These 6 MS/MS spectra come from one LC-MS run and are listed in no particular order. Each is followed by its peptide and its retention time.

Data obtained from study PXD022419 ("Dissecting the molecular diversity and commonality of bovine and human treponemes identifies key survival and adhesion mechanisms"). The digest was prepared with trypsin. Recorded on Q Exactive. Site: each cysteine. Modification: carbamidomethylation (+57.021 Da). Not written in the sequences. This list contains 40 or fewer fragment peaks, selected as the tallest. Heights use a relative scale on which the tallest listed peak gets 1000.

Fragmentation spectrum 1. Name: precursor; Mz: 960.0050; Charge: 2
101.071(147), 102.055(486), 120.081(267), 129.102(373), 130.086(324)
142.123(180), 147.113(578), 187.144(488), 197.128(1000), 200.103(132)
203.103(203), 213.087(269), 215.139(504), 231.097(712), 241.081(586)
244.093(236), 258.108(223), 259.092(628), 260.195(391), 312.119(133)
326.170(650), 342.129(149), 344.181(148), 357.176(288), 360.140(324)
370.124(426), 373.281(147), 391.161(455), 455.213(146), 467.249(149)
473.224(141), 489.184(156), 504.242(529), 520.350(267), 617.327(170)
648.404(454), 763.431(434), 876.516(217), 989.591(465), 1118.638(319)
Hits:
  LTEEEAQELIDQFIIK | firm, 99%
Marked peaks:
147.113 y1
260.195 y2
373.281 y3
520.350 y4
648.404 y5
763.431 y6
876.516 y7
989.591 y8
1118.638 y9
215.139 b2
344.181 b3
473.224 b4
129.102 y1-H2O
130.086 y1-NH3
197.128 b2-H2O
326.170 b3-H2O
455.213 b4-H2O
187.144 a2
200.103 internal AQ
203.103 internal TE-CO
213.087 internal TE-H2O
231.097 internal TE
241.081 internal EE-H2O
244.093 internal DQ
258.108 internal QE
259.092 internal EE
342.129 internal TEE-H2O
357.176 internal IDQ
360.140 internal TEE
391.161 internal DQF
489.184 internal TEEE
504.242 internal IDQF
101.071 imm Q
102.055 imm E
120.081 imm F
RT: 84.3 min

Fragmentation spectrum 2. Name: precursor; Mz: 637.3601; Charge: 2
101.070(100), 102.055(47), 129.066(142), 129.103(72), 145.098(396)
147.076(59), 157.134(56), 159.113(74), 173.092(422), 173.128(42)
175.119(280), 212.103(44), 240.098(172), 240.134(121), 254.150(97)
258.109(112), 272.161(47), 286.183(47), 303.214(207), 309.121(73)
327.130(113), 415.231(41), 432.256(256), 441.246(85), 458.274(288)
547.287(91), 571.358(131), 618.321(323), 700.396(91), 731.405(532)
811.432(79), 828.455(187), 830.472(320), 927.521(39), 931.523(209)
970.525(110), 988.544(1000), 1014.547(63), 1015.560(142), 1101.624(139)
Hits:
  TAIGTVIADEKR | firm, 99%
Marked peaks:
175.119 y1
303.214 y2
432.256 y3
547.287 y4
618.321 y5
731.405 y6
830.472 y7
931.523 y8
988.544 y9
1101.624 y10
173.092 b2
415.231 y3-NH3
970.525 y9-H2O
145.098 a2
254.150 internal IGT-H2O
272.161 internal IGT
102.055 imm E
RT: 34.1 min

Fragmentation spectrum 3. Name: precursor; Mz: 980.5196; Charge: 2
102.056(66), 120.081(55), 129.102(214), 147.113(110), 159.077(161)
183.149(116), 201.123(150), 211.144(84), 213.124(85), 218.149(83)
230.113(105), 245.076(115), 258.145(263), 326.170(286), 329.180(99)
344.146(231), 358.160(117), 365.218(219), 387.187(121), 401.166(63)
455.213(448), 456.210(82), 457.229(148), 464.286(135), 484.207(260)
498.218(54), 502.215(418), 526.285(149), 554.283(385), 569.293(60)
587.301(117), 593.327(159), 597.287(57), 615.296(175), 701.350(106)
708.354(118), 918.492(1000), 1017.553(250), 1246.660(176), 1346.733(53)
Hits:
  TGVEDIVTQVPIDEVFAK | firm, 99%
Marked peaks:
147.113 y1
218.149 y2
365.218 y3
464.286 y4
593.327 y5
708.354 y6
918.492 y8
1017.553 y9
1246.660 y11
159.077 b2
258.145 b3
387.187 b4
502.215 b5
615.296 b6
129.102 y1-H2O
201.123 y2-NH3
484.207 b5-H2O
597.287 b6-H2O
587.301 a6
183.149 internal PI-CO
211.144 internal PI
230.113 internal TQ
245.076 internal ED
326.170 internal PID
329.180 internal VTQ
344.146 internal VED
358.160 internal EDI
401.166 internal GVED
455.213 internal PIDE
457.229 internal VEDI
554.283 internal PIDEV
701.350 internal PIDEVF
102.056 imm E
120.081 imm F
RT: 73.3 min

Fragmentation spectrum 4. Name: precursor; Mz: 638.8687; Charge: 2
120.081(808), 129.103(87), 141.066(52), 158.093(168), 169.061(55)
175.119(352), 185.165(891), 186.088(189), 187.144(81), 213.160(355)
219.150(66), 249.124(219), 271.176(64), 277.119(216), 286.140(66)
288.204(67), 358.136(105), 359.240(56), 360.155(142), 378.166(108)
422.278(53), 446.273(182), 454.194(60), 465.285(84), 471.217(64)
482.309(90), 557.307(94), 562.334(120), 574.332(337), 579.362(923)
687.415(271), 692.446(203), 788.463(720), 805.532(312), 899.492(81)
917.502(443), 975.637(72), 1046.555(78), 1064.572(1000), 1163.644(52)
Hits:
  LVFETIQSAIR | firm, 99%
Marked peaks:
175.119 y1
288.204 y2
359.240 y3
446.273 y4
574.332 y5
687.415 y6
788.463 y7
917.502 y8
1064.572 y9
1163.644 y10
213.160 b2
158.093 y1-NH3
271.176 y2-NH3
557.307 y5-NH3
899.492 y8-H2O
1046.555 y9-H2O
185.165 a2
249.124 internal FE-CO
277.119 internal FE
360.155 internal FET-H2O
378.166 internal FET
120.081 imm F
Likely co-fragmented peptide: NADGILIPPPLR, 2+, precursor 638.38. Ions: b2 186.088, b4 358.136, b5 471.217, y4 482.309, y5 579.362, y6 692.446, y7 805.532, y9 975.637
RT: 59.1 min

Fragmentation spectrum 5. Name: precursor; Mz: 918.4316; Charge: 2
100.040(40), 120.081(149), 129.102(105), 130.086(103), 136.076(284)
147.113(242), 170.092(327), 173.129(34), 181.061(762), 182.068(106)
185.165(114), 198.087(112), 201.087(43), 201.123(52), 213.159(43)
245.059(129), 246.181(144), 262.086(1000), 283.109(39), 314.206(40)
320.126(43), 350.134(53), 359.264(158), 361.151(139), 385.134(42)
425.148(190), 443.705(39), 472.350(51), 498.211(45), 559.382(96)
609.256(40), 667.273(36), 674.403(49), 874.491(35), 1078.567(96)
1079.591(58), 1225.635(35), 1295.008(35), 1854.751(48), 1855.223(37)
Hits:
  NM[Oxidation]YADFGFAEDSILVK | firm, 99%
Marked peaks:
147.113 y1
246.181 y2
359.264 y3
472.350 y4
559.382 y5
674.403 y6
874.491 y8
1078.567 y10
1225.635 y11
262.086 b2
425.148 b3
129.102 y1-H2O
130.086 y1-NH3
198.087 b2-CH4SO
245.059 b2-NH3
361.151 b3-CH4SO
173.129 internal SI-CO
185.165 internal LV-CO
201.087 internal AE
201.123 internal SI
213.159 internal LV
314.206 internal SIL
320.126 internal DFG
350.134 internal YAD
120.081 imm F
136.076 imm Y
RT: 67.2 min

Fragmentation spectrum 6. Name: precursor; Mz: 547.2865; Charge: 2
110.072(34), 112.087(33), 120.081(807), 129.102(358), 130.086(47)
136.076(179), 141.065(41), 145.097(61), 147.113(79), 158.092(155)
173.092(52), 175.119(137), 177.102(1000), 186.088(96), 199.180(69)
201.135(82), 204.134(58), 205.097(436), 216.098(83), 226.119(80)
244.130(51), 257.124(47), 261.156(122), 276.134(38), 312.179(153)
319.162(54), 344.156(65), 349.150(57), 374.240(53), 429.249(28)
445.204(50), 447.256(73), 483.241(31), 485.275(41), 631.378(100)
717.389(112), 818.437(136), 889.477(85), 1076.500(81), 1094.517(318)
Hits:
  GFATSQQLNK | firm, 99%
Marked peaks:
147.113 y1
261.156 y2
374.240 y3
717.389 y6
818.437 y7
889.477 y8
205.097 b2
276.134 b3
129.102 y1-H2O
130.086 y1-NH3
244.130 y2-NH3
485.275 y4-NH3
177.102 a2
145.097 internal AT-CO
173.092 internal AT
216.098 internal SQ
257.124 internal QQ
344.156 internal SQQ
445.204 internal TSQQ
120.081 imm F
Likely co-fragmented peptide: NAYIAIKDGK, 2+, precursor 546.81. Ions: b2 186.088, y2 204.134, y3 319.162, b3 349.150, y4 447.256, y6 631.378
RT: 27.5 min